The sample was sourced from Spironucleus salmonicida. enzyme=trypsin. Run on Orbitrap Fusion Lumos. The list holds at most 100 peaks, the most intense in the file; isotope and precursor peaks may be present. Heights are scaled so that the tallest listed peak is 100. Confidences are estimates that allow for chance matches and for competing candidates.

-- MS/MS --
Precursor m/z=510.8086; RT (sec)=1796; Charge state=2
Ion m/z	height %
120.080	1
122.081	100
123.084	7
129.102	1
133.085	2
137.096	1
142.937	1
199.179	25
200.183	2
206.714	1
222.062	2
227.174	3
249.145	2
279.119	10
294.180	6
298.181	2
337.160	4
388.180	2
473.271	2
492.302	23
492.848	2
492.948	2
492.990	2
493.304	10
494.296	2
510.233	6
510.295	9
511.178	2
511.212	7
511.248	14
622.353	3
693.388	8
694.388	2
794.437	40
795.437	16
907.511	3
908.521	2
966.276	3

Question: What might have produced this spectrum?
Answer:
1. LITAQSLFK (0.99)

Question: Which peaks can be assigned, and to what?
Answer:
imm F 120.08
y1-H2O 129.10
a2 199.18
a2 13C 200.18
b2 227.17
y2 294.18
int. TAQS 388.18
y4 494.30
y5 622.35
y6 693.39
y6 13C 694.39
y7 794.44
y7 13C 795.44
y8 907.51
y8 13C 908.52